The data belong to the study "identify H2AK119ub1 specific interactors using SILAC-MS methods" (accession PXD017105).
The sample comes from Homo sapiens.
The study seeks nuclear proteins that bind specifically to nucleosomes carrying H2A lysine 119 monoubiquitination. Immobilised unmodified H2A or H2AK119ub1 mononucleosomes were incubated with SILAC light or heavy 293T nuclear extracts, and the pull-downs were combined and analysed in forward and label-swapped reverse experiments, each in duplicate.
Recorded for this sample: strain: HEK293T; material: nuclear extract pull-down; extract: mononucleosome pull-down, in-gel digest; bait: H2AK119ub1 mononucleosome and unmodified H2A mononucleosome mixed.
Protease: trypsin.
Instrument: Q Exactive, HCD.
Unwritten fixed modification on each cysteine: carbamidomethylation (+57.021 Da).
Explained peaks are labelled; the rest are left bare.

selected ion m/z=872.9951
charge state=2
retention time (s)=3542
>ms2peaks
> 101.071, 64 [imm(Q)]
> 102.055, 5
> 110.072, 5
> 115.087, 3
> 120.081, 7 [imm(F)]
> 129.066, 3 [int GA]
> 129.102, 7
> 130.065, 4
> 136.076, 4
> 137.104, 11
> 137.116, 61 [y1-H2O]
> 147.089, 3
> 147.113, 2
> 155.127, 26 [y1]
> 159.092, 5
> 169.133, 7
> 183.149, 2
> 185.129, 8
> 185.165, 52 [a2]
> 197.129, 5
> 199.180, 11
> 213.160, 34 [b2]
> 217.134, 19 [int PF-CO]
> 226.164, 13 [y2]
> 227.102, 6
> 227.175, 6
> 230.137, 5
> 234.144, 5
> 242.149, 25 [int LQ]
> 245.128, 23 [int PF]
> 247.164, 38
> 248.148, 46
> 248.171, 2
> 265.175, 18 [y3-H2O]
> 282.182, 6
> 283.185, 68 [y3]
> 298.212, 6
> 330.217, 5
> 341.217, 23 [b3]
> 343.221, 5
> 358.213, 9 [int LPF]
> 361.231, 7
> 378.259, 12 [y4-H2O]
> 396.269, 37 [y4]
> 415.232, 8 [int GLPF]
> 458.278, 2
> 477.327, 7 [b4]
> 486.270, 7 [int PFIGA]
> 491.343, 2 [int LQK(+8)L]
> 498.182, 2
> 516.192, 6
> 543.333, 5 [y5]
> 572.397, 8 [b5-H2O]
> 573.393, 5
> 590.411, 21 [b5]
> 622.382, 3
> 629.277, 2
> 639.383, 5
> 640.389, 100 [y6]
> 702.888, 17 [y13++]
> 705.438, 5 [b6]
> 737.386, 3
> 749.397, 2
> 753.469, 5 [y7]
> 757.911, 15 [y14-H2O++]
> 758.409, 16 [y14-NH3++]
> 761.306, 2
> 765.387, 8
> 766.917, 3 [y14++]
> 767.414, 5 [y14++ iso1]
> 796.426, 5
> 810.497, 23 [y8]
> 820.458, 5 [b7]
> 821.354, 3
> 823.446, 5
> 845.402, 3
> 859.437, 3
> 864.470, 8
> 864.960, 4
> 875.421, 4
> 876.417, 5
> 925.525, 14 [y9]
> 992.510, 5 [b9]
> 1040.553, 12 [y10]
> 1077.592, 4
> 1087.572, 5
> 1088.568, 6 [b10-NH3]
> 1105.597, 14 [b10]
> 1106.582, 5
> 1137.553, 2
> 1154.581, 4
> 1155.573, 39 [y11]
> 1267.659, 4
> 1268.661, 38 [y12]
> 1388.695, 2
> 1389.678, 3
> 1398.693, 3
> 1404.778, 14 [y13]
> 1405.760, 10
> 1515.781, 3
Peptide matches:
1) VLQK(+8)LDDDGLPFIGAK(+8)	99%
Mods: a heavy SILAC label on K4 and a heavy SILAC label on K16 | Formula: C67[13C]12H129N15[15N]4O24 | Monoisotopic mass: 1743.9742 Da | Bonds covered: 14 of 15 | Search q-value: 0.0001 | From protein: DNA-directed RNA polymerase I subunit RPA2 (POLR1B, Q9H9Y6)